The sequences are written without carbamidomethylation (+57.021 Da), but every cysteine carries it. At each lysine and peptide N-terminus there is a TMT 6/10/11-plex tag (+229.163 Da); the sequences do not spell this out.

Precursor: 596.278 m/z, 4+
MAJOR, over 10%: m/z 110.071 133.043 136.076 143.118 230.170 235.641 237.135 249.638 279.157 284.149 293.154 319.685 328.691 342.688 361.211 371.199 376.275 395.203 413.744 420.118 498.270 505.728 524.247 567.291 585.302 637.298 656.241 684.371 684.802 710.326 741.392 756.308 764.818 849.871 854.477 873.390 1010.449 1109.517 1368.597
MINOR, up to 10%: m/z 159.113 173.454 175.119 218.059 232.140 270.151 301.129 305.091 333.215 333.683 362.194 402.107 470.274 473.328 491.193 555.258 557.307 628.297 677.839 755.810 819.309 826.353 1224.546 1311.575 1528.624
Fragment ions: 110.071 immonium H; 133.043 immonium C(cam); 136.076 immonium Y; 175.119 y1; 218.059 int. CG; 230.170 intact tag; 232.140 y2; 237.135 int. VH; 249.638 b2^2; 284.149 b3-H2O^2; 293.154 b3^2; 301.129 int. HY; 305.091 int. CGS; 333.215 a1; 333.683 b4-H2O^2; 342.688 b4^2; 361.211 b1; 362.194 b5-H2O^2; 371.199 b5^2; 395.203 y3; 420.118 int. CGSD; 470.274 a2; 498.270 b2; 505.728 y7^2; 524.247 y4; 555.258 y8^2; 557.307 a3; 567.291 b3-H2O; 585.302 b3; 628.297 b10-H2O^2; 637.298 b10^2; 684.371 b4; 684.802 y11^2; 710.326 y5; 741.392 b5; 755.810 y12-H2O^2; 756.308 y12-NH3^2; 764.818 y12^2; 849.871 y14^2; 854.477 b6; 873.390 y6; 1010.449 y7; 1109.517 y8; 1224.546 y9; 1311.575 y10; 1368.597 y11; 1528.624 y12
Best match: MHSVGICGSDVHYWEYGR
Confidence in the match: 99%
Mods: only the fixed ones | Calculated monoisotopic mass: 2381.0884 Da | Explained intensity: 84% | Bond coverage: 17 of 17 | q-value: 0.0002 | Protein match: Sorbitol dehydrogenase (SORD, Q00796) | Taxon: Homo sapiens | Precursor neutral mass: 2381.083 Da | Residues whose order the peaks leave open: none

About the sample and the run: Taxonomy: Homo sapiens. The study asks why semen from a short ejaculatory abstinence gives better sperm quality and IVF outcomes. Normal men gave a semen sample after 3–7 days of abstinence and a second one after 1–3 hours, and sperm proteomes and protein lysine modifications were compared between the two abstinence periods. The sample: material: sperm from semen; clinical group: normal. Digest: trypsin. Instrument: Orbitrap Fusion; fragmentation: HCD.